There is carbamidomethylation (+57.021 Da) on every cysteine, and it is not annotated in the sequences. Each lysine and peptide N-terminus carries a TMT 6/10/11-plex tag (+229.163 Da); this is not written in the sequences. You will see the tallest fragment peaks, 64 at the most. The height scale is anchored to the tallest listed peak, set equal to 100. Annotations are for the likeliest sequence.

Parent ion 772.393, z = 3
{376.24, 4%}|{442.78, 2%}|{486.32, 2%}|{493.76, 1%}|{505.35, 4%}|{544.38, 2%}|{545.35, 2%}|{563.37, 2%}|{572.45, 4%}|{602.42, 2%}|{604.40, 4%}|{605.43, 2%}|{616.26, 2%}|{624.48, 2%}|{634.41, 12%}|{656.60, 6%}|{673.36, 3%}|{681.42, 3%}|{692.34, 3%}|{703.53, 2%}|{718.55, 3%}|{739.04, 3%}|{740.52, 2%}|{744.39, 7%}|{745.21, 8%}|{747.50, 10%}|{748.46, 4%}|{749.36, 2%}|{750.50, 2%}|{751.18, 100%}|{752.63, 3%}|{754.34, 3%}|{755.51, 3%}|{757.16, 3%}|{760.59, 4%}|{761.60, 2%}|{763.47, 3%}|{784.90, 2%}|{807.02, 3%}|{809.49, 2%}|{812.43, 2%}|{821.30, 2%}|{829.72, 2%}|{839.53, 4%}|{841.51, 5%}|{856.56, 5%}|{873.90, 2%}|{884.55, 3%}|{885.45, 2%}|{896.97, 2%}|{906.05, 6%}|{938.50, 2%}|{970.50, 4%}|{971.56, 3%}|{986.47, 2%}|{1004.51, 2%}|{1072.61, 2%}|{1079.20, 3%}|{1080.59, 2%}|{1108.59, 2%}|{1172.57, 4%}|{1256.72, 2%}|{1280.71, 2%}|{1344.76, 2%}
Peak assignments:
376.24: y1
505.35: y2
634.41: y3
747.50: y4
884.55: y5
442.78: y5(2+)
572.45: y8(2+)
739.04: y11(2+)
545.35: b3
692.34: b4
839.53: b5
986.47: b6
1172.57: b8
841.51: b13(2+)
906.05: b14(2+)
970.50: b15(2+)
748.46: y4+i
885.45: y5+i
ID: SEVM[Oxidation]FFADATSHLEEK
Match probability: 99%
PTMs: oxidation on M4; Calculated mass: 2314.1557 Da; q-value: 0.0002; Source protein: WD repeat-containing protein 3 (WDR3, Q9UNX4); Position in protein: 913-928; Species: Homo sapiens; Measured neutral mass: 2314.157 Da; Order taken from the database: S1-V3, A7-D8, A9-S11

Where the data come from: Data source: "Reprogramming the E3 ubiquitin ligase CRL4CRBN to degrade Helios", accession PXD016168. Sample from Homo sapiens. Conditions of this sample: run type: fraction series; strain: Jurkat; material: cells; health: T-cell acute lymphoblastic leukemia cell line; time: 4 hours; tmt channels: vehicle (DMSO) x3, ALV1 1 µM, ALV2 1 µM; fraction: 23. Digestion: trypsin. These are CID spectra acquired on Orbitrap Fusion Lumos. Low-resolution MS/MS; allow 0.5 m/z on fragment masses.